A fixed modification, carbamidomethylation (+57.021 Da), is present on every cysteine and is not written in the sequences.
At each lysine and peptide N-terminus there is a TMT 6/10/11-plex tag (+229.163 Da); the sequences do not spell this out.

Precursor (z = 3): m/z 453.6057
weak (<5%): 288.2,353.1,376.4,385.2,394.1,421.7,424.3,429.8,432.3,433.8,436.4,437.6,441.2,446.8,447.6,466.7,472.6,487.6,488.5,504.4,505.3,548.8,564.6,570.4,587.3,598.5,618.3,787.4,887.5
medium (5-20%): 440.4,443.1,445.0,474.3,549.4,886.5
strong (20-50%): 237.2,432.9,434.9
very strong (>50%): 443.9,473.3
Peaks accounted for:
376.4,y1
473.3,y2
787.4,y5
237.2,y2^2 or b2^2
434.9,b6-H2O^2 or y6-H2O^2
443.9,b6^2 or y6^2
886.5,y6 or b6
474.3,y2 13C
Ranking:
1. DQVNLSPK, probability 70%
Precursor neutral mass: 1357.795 Da

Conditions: This one is from Homo sapiens. Sample details: fraction: 2. Proteolysis: trypsin. Measured on Orbitrap Fusion Lumos (CID). Low-resolution MS/MS; allow 0.5 m/z on fragment masses.